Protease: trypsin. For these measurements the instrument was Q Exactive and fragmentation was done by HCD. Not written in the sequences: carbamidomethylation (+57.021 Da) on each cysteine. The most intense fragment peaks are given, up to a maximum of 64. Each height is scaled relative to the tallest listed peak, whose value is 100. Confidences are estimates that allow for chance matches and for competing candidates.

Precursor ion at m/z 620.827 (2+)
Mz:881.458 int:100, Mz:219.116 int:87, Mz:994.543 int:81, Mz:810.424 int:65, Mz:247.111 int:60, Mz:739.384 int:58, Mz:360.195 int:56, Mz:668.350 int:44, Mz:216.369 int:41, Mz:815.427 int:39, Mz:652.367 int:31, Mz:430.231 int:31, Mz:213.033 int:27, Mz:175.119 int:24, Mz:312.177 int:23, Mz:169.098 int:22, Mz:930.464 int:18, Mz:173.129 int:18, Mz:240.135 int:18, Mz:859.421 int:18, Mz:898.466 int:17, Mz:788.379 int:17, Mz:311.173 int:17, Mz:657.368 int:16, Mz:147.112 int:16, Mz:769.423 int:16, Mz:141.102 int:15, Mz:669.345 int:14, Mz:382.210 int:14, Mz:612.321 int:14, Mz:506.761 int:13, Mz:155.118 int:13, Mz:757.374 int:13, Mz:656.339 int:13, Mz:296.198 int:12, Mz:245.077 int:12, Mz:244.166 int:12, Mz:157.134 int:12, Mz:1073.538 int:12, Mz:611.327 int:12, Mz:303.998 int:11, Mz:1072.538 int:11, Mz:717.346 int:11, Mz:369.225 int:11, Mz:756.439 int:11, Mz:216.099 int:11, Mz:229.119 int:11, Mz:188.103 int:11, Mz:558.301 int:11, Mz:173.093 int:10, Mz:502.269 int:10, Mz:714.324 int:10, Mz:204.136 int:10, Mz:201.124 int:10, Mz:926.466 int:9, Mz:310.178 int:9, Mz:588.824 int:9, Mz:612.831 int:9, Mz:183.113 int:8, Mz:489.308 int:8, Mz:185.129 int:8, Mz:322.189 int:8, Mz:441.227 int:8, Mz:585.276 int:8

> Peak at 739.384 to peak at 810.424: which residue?
The gap is 71.040, which matches alanine (A), residue mass 71.037.

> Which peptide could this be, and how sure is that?
M[Oxidation]VLAAAGGLEHR
Confidence: 0.99

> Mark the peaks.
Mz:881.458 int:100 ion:y9, Mz:219.116 int:87 ion:a2, Mz:994.543 int:81 ion:y10, Mz:810.424 int:65 ion:y8, Mz:247.111 int:60 ion:b2, Mz:739.384 int:58 ion:y7, Mz:360.195 int:56 ion:b3, Mz:668.350 int:44 ion:y6, Mz:216.369 int:41 ion:?, Mz:815.427 int:39 ion:?, Mz:652.367 int:31 ion:?, Mz:430.231 int:31 ion:?, Mz:213.033 int:27 ion:?, Mz:175.119 int:24 ion:y1, Mz:312.177 int:23 ion:y2, Mz:169.098 int:22 ion:?, Mz:930.464 int:18 ion:?, Mz:173.129 int:18 ion:?, Mz:240.135 int:18 ion:?, Mz:859.421 int:18 ion:?, Mz:898.466 int:17 ion:?, Mz:788.379 int:17 ion:?, Mz:311.173 int:17 ion:?, Mz:657.368 int:16 ion:?, Mz:147.112 int:16 ion:?, Mz:769.423 int:16 ion:?, Mz:141.102 int:15 ion:?, Mz:669.345 int:14 ion:b8-H2O, Mz:382.210 int:14 ion:?, Mz:612.321 int:14 ion:?, Mz:506.761 int:13 ion:?, Mz:155.118 int:13 ion:?, Mz:757.374 int:13 ion:?, Mz:656.339 int:13 ion:?, Mz:296.198 int:12 ion:b3-CH4SO, Mz:245.077 int:12 ion:?, Mz:244.166 int:12 ion:?, Mz:157.134 int:12 ion:int LA-CO, Mz:1073.538 int:12 ion:?, Mz:611.327 int:12 ion:y5, Mz:303.998 int:11 ion:?, Mz:1072.538 int:11 ion:?, Mz:717.346 int:11 ion:?, Mz:369.225 int:11 ion:?, Mz:756.439 int:11 ion:?, Mz:216.099 int:11 ion:?, Mz:229.119 int:11 ion:?, Mz:188.103 int:11 ion:?, Mz:558.301 int:11 ion:?, Mz:173.093 int:10 ion:?, Mz:502.269 int:10 ion:b5, Mz:714.324 int:10 ion:?, Mz:204.136 int:10 ion:?, Mz:201.124 int:10 ion:?, Mz:926.466 int:9 ion:?, Mz:310.178 int:9 ion:?, Mz:588.824 int:9 ion:p-CH4SO++, Mz:612.831 int:9 ion:?, Mz:183.113 int:8 ion:b2-CH4SO, Mz:489.308 int:8 ion:?, Mz:185.129 int:8 ion:int LA, Mz:322.189 int:8 ion:?, Mz:441.227 int:8 ion:?, Mz:585.276 int:8 ion:?

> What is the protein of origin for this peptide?
Cytochrome b-c1 complex subunit 1, mitochondrial (UQCRC1, P31800), residues 229 to 240.

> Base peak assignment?
The peak at m/z 881.458 belongs to y9, i.e. the last 9 residues (AAAGGLEHR), charge 1+.